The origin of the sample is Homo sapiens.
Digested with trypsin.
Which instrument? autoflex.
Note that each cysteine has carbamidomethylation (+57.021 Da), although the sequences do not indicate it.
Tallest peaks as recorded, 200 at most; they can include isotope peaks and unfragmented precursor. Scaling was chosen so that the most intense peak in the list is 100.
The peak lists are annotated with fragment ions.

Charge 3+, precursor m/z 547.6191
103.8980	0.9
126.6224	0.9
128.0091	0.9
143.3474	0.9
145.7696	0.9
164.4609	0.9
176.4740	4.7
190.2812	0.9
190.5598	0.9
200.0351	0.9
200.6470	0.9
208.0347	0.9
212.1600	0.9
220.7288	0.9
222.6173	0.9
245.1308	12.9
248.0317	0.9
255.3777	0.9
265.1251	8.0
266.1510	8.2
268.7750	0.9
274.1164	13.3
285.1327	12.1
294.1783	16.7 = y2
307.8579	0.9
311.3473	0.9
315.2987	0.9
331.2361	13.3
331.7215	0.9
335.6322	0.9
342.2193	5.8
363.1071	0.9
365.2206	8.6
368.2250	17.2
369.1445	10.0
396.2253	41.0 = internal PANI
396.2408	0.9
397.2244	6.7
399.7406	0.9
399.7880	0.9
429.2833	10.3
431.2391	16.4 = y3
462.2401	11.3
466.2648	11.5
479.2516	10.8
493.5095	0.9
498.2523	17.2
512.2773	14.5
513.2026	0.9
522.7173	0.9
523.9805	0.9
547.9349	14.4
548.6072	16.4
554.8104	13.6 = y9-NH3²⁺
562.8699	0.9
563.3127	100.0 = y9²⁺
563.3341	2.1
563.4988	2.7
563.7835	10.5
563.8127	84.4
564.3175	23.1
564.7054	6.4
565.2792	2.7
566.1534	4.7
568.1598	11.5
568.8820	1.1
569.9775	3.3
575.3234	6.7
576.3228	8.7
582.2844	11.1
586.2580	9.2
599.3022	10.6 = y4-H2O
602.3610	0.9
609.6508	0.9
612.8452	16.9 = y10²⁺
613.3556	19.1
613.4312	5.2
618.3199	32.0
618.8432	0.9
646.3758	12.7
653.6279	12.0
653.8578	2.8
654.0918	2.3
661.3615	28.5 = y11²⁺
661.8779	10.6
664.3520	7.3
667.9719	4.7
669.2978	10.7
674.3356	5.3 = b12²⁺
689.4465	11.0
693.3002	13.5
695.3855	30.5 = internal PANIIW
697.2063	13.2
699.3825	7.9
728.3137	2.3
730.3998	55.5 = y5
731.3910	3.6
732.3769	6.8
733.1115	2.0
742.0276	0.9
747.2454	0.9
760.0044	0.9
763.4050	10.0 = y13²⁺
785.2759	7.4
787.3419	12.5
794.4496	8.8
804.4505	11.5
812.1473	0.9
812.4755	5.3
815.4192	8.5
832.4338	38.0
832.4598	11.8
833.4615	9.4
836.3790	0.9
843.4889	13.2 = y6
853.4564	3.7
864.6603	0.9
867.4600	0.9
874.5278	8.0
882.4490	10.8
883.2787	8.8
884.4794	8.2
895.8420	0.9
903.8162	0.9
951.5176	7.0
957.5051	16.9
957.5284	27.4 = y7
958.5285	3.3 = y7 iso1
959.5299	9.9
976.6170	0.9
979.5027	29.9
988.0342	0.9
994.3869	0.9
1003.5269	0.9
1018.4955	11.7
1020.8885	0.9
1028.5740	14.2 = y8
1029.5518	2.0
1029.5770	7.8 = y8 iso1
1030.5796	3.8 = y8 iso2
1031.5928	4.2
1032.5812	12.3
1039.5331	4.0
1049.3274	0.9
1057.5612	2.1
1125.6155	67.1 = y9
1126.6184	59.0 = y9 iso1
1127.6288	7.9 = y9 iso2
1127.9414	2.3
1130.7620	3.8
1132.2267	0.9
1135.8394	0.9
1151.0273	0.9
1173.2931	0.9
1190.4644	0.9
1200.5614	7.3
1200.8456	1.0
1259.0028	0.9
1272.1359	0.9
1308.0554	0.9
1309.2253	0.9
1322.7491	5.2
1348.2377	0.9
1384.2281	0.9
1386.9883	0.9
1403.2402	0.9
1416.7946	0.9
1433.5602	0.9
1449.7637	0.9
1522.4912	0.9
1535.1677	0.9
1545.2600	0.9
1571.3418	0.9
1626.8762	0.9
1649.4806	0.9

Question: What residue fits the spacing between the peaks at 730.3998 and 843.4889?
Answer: The gap is 113.0891, which matches leucine or isoleucine (L/I), residue mass 113.0841.

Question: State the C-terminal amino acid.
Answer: Lysine [K].

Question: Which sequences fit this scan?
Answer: DGFPVPANIIWHFK
Reliability: 99%
Alternative assignments: nothing close

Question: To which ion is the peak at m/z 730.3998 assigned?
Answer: The ion observed at m/z 730.3998 is y5. It represents the last 5 residues (IWHFK), charge 1+.

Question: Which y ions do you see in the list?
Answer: y2, y3, y5, y6, y7, y8, y9, y10, y11 and y13.